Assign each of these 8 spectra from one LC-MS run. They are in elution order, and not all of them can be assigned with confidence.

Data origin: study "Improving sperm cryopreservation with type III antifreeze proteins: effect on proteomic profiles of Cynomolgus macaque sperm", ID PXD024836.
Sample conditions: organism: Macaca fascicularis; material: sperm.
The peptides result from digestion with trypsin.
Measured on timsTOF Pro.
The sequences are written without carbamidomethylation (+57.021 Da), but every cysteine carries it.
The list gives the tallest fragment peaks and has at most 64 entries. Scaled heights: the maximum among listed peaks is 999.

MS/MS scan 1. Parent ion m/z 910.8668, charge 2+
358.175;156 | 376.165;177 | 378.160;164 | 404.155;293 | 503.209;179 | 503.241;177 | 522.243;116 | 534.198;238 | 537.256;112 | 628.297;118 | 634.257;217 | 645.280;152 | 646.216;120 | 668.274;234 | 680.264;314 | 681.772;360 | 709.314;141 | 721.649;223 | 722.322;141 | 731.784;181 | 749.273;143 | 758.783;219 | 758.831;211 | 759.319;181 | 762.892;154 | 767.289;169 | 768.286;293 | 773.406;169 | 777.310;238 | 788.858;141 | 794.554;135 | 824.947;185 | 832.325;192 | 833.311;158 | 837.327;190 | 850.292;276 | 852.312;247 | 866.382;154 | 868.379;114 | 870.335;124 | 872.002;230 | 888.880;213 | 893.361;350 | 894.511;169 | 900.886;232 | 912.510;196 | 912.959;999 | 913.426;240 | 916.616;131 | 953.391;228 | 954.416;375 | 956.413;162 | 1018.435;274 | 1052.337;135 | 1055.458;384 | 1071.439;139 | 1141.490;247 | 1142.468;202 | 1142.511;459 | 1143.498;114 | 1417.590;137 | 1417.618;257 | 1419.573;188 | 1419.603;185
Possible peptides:
1. CSGVEFSTSGSSNTDTGK (confidence 0.65)
2. something unlisted (confidence 0.35)
Peak annotations: 722.32 -> y7; 866.38 -> y9; 953.39 -> y10; 1141.49 -> y12; 1417.62 -> y14; 709.31 -> y14^2; 758.83 -> y15^2; 404.16 -> b4; 680.26 -> b6; 767.29 -> b7; 503.24 -> y5-H2O; 749.27 -> b7-H2O; 376.17 -> a4

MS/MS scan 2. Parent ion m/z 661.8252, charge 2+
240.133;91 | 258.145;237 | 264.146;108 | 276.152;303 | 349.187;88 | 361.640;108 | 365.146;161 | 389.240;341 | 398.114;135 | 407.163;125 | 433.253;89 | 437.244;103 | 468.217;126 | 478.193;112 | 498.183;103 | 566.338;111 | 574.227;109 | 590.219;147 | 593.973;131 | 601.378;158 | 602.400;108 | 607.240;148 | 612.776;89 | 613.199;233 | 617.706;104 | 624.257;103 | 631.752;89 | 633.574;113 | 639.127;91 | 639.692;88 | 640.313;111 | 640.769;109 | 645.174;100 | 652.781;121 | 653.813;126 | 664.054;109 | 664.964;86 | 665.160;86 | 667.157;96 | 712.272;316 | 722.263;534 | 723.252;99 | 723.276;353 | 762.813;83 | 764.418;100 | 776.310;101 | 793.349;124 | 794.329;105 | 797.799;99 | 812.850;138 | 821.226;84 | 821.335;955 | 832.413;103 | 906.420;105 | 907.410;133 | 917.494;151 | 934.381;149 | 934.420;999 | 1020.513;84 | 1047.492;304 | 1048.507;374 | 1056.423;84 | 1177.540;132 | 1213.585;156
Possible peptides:
1. HT[-18.0106]DAAEDVLLEK (confidence 0.50)
2. HTD[-18.0106]AAEDVLLEK (confidence 0.30)
3. something unlisted (confidence 0.20)
Localization is not certain.
Peak annotations (best match): 276.15 -> y2; 389.24 -> y3; 601.38 -> y5; 407.16 -> b4; 478.19 -> b5; 607.24 -> b6; 722.26 -> b7; 361.64 -> b7^2; 821.34 -> b8; 934.42 -> b9; 1047.49 -> b10; 258.15 -> y2-H2O; 906.42 -> a9

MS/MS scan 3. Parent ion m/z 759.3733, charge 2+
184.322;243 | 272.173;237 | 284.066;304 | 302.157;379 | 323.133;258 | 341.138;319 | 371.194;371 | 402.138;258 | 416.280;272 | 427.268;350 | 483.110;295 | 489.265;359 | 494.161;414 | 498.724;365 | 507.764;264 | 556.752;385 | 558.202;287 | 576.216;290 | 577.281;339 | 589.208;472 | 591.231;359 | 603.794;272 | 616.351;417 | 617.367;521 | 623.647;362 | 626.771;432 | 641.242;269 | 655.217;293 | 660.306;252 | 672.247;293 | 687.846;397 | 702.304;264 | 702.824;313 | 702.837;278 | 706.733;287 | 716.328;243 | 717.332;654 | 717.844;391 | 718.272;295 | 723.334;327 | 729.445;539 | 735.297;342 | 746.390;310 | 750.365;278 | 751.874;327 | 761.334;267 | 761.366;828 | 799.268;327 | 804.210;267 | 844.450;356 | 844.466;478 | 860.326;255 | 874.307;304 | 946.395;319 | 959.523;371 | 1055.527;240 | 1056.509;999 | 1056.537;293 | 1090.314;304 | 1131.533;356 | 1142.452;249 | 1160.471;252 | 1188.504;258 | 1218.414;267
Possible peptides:
1. LANYN[-17.0265]DDLAEAVVK (confidence 0.35)
2. something unlisted (confidence 0.65)
Peak annotations: 416.28 -> y4; 616.35 -> y6; 729.45 -> y7; 844.47 -> y8; 1056.51 -> y10; 702.84 -> y13^2; 750.37 -> precursor-H2O^2

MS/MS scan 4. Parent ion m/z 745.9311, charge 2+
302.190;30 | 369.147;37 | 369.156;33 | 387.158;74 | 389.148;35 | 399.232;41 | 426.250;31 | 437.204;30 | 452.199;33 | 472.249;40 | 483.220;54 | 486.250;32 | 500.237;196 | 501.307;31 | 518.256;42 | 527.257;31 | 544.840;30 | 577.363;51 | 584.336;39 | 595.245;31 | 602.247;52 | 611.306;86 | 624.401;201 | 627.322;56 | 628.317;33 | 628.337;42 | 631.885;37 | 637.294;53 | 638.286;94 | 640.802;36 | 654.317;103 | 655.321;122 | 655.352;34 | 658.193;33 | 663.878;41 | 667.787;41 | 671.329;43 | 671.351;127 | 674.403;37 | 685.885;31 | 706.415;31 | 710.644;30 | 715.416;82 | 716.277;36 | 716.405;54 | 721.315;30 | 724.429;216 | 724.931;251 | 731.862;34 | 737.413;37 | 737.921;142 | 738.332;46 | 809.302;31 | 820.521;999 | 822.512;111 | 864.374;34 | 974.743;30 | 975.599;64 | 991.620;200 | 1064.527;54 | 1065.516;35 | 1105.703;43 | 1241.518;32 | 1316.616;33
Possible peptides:
1. NASNLK[+43.0058]PVPLIGPK (confidence 0.40)
2. something unlisted (confidence 0.60)
Peak annotations: 624.40 -> y6; 820.52 -> y8; 991.62 -> y9; 387.16 -> b4; 500.24 -> b5; 369.15 -> b4-H2O; 483.22 -> b5-NH3; 654.32 -> b6-NH3; 663.88 -> b13-H2O^2; 472.25 -> a5; 737.41 -> precursor-NH3^2; 399.23 -> internal NLK[+43.0058]; 577.36 -> internal PVPLIG

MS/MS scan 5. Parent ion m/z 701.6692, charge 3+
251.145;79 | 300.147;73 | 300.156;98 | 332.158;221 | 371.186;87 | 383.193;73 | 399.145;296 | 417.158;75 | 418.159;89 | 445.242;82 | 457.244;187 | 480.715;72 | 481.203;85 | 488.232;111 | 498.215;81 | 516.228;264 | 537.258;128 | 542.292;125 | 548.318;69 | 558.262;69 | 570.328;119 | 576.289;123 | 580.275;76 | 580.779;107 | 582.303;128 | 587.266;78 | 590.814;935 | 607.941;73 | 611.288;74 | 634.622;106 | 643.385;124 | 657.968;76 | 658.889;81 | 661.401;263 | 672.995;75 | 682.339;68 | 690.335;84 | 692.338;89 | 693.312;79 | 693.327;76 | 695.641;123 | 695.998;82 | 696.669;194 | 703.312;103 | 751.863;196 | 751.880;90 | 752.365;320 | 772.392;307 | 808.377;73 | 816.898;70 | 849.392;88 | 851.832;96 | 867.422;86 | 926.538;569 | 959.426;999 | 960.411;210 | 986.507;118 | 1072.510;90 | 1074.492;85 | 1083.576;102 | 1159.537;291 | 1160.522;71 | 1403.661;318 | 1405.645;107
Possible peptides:
1. ALDATEVPFSIAT[-18.0106]DNLQCR (confidence 0.55)
2. ALDATEVPFSIATD[-18.0106]NLQCR (confidence 0.35)
Localization is not certain.
Peak annotations (best match): 576.29 -> y4; 690.34 -> y5; 959.43 -> y8; 1072.51 -> y9; 1159.54 -> y10; 580.28 -> y10^2; 1403.66 -> y12; 751.88 -> y13^2; 300.16 -> b3; 371.19 -> b4; 693.33 -> y12-H2O^2; 682.34 -> b7-H2O; 696.00 -> precursor-NH3^3; 332.16 -> internal PFS; 417.16 -> internal DATE; 445.24 -> internal PFSI; 580.78 -> y10^2 isotope

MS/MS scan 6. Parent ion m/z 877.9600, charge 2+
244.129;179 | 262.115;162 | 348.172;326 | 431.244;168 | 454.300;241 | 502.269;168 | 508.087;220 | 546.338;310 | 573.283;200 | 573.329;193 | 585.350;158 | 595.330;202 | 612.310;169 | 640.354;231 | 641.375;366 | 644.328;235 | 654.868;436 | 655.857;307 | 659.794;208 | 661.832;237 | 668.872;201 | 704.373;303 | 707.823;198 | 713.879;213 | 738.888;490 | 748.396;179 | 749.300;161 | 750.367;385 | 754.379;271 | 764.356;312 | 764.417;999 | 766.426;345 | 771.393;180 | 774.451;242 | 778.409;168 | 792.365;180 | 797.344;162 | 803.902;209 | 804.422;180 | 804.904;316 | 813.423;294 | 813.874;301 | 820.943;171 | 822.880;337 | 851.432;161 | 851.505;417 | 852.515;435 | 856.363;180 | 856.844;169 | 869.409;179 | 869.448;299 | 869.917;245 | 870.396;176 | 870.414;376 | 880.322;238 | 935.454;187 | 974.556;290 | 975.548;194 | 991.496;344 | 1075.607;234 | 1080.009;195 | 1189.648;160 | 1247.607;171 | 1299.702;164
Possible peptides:
1. LLISHEAPLTGGFASEI (confidence 0.70)
2. something unlisted (confidence 0.30)
Peak annotations: 348.17 -> y3; 991.50 -> y10; 764.42 -> b7; 431.24 -> b8^2; 974.56 -> b9; 1075.61 -> b10; 1189.65 -> b12; 595.33 -> b12^2; 668.87 -> b13^2; 704.37 -> b14^2; 546.34 -> b5-H2O; 738.89 -> b15-H2O^2; 869.45 -> precursor-NH3^2; 262.12 -> internal GGF

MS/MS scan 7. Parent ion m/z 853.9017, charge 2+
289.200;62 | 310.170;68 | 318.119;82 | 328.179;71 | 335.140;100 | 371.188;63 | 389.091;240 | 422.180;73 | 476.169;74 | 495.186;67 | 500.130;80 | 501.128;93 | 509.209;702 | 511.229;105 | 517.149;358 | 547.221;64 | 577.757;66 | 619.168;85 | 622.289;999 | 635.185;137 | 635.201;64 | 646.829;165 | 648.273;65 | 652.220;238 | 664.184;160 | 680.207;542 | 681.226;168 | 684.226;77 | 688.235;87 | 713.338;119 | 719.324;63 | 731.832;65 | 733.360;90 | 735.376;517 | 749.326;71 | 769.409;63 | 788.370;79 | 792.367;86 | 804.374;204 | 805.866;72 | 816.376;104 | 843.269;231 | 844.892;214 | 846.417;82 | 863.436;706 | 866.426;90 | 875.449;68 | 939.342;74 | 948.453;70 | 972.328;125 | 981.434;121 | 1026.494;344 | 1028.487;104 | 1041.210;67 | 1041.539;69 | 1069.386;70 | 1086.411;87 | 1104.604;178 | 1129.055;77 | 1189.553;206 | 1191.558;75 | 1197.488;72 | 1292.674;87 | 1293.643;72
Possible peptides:
1. VLGTEDLYDYIDKY (confidence 0.40)
2. something unlisted (confidence 0.60)
Peak annotations: 310.17 -> y2; 816.38 -> y6; 719.32 -> y11^2; 804.37 -> y13^2; 1189.55 -> y9-H2O; 844.89 -> precursor-H2O^2

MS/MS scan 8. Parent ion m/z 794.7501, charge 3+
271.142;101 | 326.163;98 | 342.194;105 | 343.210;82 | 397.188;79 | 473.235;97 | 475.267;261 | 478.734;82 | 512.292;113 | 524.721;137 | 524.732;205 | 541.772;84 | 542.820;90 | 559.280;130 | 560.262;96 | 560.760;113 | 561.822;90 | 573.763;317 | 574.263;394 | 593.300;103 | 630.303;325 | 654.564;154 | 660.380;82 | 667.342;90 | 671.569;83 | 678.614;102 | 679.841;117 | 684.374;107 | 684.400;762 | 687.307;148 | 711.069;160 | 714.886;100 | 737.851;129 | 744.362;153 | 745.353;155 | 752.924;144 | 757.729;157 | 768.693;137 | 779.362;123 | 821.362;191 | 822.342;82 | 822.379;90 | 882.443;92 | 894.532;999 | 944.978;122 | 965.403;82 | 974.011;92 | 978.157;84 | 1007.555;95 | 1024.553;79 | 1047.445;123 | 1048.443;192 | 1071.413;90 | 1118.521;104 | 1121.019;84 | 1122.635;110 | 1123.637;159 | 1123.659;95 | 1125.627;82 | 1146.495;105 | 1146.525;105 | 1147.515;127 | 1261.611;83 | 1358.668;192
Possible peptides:
1. EIHFM[+15.9949]FPEVIVEPIPIGQAAK as its M+1 isotope (confidence 0.90)
Mods: oxidation on M5
Order not fixed by the main ion series: E1-F6, P7-E8, P13-I14, P15-K21
Peak annotations: 684.40 -> y7; 894.53 -> y9; 512.29 -> y10^2; 1122.64 -> y11; 561.82 -> y11^2; 821.36 -> b6; 1047.45 -> b8; 1146.53 -> b9; 573.76 -> b9^2; 630.30 -> b10^2; 1358.67 -> b11; 679.84 -> b11^2; 744.36 -> b12^2; 974.01 -> b17-H2O^2; 1118.52 -> a9; 473.24 -> internal FPEV; 574.26 -> b9^2 isotope; 1048.44 -> b8 isotope; 1123.64 -> y11 isotope